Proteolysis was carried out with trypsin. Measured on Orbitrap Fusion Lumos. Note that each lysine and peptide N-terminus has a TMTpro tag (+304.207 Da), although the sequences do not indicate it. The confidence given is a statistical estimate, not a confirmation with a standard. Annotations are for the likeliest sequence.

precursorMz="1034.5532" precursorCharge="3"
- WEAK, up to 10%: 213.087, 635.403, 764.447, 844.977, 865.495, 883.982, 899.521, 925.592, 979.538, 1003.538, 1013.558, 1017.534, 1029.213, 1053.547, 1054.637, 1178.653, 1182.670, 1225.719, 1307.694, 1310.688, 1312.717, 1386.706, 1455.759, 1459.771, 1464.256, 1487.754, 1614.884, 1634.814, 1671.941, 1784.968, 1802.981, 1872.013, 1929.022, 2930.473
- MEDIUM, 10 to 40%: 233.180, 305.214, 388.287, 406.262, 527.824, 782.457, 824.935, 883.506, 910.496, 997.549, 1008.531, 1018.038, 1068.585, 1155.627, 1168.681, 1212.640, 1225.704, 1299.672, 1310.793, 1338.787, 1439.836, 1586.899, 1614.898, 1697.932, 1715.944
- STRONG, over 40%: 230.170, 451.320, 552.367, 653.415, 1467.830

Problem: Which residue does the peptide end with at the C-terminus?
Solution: K, that is, lysine.

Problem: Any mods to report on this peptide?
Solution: No modifications to list.

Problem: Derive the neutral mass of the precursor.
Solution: M = (m/z − 1.00728) × 3 = 3100.638 Da.

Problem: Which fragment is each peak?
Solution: 451.32 = y1, 552.37 = y2, 653.42 = y3, 782.46 = y4, 883.51 = y5, 997.55 = y6, 1068.59 = y7, 1155.63 = y8, 1212.64 = y9, 1299.67 = y10, 1386.71 = y11, 1487.75 = y12, 1634.81 = y13, 406.26 = b1, 925.59 = b3, 1054.64 = b4, 527.82 = b4²⁺, 1168.68 = b5, 1225.70 = b6, 1338.79 = b7, 1467.83 = b8, 1614.90 = b9, 1715.94 = b10, 1802.98 = b11, 1017.53 = b14²⁺, 635.40 = y3-H2O, 764.45 = y4-H2O, 865.50 = y5-H2O, 979.54 = y6-H2O, 1697.93 = b10-H2O, 1784.97 = b11-H2O, 1872.01 = b12-H2O, 1929.02 = b13-H2O, 1008.53 = b14-H2O²⁺, 1310.79 = a7, 1439.84 = a8, 1586.90 = a9, 305.21 = intact tag

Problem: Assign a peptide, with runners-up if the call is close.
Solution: TKSENGLEFTSSGSANTETTK
Confidence: confident